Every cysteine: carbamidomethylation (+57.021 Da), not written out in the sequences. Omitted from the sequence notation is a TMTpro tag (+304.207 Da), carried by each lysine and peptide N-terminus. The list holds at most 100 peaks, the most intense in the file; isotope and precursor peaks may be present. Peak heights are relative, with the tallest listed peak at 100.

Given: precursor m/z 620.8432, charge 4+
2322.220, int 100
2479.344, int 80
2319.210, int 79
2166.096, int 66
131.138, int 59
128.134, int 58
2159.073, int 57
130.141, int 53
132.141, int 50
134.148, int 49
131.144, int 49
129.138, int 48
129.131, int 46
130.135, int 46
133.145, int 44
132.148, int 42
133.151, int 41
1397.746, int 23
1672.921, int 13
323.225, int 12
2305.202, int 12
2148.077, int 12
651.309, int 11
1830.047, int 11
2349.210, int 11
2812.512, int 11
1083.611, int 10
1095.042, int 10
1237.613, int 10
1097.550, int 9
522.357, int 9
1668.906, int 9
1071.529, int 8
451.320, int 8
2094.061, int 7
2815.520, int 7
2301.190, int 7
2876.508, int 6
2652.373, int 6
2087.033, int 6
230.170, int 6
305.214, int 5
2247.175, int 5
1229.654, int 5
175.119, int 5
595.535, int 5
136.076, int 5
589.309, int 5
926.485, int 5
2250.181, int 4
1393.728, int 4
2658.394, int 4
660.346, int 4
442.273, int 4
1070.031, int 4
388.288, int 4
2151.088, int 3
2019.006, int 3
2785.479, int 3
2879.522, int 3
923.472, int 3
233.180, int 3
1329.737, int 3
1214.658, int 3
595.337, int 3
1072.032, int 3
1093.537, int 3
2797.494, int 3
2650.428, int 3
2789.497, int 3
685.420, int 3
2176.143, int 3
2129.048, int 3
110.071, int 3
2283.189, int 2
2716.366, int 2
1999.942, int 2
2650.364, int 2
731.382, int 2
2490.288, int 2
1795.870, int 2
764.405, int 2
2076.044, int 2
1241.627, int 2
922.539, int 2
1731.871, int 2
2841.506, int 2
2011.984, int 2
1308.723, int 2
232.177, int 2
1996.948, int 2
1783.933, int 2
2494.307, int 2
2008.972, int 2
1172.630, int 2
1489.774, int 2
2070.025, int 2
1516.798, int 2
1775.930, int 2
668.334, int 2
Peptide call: CADKPAGSYSGGNKR (fairly high, 90%)
Modified residues: only the fixed ones | Molecular formula: C87[13C]21H177N25[15N]6O32S | Calculated mass: 2479.3423 Da | Precursor error: +0.6 ppm | Matched intensity: 49% | Backbone bonds with an ion: 6 of 14 | Species: Rattus norvegicus | Stretches of unproven order: C1-D3, P5-A6, S8-Y9, S10-K14
Ions assigned:
y1 175.119
y6 922.539
y8 1172.630
y9 1229.654
y11 1397.746
y12 1830.047
b3 651.309
b4 1083.611
b7 1308.723
Imm-Y 136.076
intact tag 305.214
reporter ion 128.134
reporter ion 129.131
reporter ion 129.138
reporter ion 130.135
reporter ion 130.141
reporter ion 131.138
reporter ion 131.144
reporter ion 132.141
reporter ion 132.148
reporter ion 133.145
reporter ion 133.151
reporter ion 134.148

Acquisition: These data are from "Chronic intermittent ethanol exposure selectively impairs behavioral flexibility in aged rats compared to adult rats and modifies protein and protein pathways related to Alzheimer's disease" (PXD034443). Taxonomy: Rattus norvegicus. Recorded for this sample: material: hippocampus; time: aged (70 weeks old at start); tmt mix: ethanol gavage and water gavage rats; fraction: 11. Protease for the digest: trypsin. Run on Q Exactive HF.